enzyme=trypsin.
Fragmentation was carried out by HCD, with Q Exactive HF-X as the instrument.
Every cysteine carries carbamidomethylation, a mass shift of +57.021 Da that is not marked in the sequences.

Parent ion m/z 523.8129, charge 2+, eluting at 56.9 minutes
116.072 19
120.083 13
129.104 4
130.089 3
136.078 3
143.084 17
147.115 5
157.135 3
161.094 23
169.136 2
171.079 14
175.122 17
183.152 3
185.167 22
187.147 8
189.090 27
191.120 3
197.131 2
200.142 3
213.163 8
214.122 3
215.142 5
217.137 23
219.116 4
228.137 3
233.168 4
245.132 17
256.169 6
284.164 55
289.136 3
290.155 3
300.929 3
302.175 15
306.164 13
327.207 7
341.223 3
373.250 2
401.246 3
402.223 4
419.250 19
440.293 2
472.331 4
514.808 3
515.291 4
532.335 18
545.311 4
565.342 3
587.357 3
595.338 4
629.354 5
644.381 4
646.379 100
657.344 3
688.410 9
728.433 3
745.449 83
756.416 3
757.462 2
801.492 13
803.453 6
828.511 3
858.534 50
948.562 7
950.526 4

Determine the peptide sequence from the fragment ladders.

With a charge of 2+, the precursor at m/z 523.8129 amounts to 1045.611 Da as a neutral molecule.

y fragments, read from the C-terminus, starting with one water and one proton (19.018):
y1 175.122: +156.104 = R
y2 306.164: +131.042 = M
y3 419.250: +113.086 = L/I
y4 532.335: +113.085 = L/I
y5 646.379: +114.044 = N
y6 745.449: +99.070 = V
y7 858.534: +113.085 = L/I
What remains between the final y ion and the whole peptide (MH+)? 188.08 = a gap that fits S + T (order open)

b ladder as read from the N-terminus, with a proton (1.007) as the base:
b2 189.090: +188.083 = a gap that fits S + T (order open)
b3 302.175: +113.085 = L/I
b4 401.246: +99.071 = V
b5 515.291: +114.045 = N

Reading, N- to C-terminus: (188.083 Da)LVNLLMR (unresolved stretches are given as masses). Read L as L or I.

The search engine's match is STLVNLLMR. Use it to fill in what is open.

ST weighs 188.080, for the gap of 188.083.
Peptide mass: 1045.595 Da (calculated).

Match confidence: 0.99
Ions assigned:
* 161.094 = a2
* 171.079 = b2-H2O
* 175.122 = y1
* 185.167 = int LV-CO
* 187.147 = int TL-CO
* 189.090 = b2
* 197.131 = int TL-H2O
* 200.142 = int NL-CO
* 213.163 = int LV
* 214.122 = int VN
* 215.142 = int TL
* 228.137 = int NL
* 284.164 = b3-H2O
* 289.136 = y2-NH3
* 302.175 = b3
* 306.164 = y2
* 327.207 = int LVN
* 341.223 = int NLL
* 373.250 = a4
* 401.246 = b4
* 402.223 = y3-NH3
* 419.250 = y3
* 440.293 = int LVNL
* 514.808 = p-H2O(2+)
* 515.291 = b5
* 532.335 = y4
* 629.354 = y5-NH3
* 646.379 = y5
* 745.449 = y6
* 858.534 = y7
Likely interfering peptide: PFITDILAR, 2+, precursor 523.31. Ions: b2 245.132, y4 472.331, y5 587.357, y6 688.410, y7 801.492, y8 948.562